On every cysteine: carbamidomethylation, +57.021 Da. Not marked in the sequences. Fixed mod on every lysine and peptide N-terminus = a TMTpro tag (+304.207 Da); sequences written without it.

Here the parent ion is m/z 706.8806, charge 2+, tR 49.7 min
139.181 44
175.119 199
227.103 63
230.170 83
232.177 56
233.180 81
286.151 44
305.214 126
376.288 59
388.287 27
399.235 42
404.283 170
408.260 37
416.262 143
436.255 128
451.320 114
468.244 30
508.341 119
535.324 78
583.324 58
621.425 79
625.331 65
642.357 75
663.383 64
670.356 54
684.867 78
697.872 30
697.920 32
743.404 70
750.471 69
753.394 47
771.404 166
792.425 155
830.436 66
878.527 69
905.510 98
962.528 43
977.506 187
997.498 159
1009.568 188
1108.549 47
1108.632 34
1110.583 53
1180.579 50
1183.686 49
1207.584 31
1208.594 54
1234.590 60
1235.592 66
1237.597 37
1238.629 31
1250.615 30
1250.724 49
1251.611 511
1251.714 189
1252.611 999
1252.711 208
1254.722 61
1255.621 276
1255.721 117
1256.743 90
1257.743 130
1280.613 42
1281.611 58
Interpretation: MFSTPELQR (confident, 99%)
Modified residues: only the fixed ones
Elemental formula: C56[13C]7H102N14[15N]2O18S
Backbone bonds with an ion: 7 of 8
From protein: Ubiquitin-protein ligase E3B (Ube3b, Q9ES34)
Location: 916-924
Organism: Mus musculus
Peak labels: 175.12 [y1], 416.26 [y3], 642.36 [y5], 743.40 [y6], 830.44 [y7], 977.51 [y8], 436.26 [b1], 583.32 [b2], 670.36 [b3], 771.40 [b4], 997.50 [b6], 1110.58 [b7], 286.15 [y2-NH3], 399.24 [y3-NH3], 625.33 [y5-NH3], 753.39 [b4-H2O], 408.26 [a1], 697.87 [precursor-H2O++], 468.24 [int. PELQ], 305.21 [intact tag]

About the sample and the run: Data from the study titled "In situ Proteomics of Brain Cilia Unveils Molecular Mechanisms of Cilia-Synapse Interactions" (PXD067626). The sample analysed here came from Mus musculus. The sample: extract: streptavidin-enriched biotinylated proteins; fraction: fraction 7. Digestion: trypsin. The spectra were recorded with HCD fragmentation.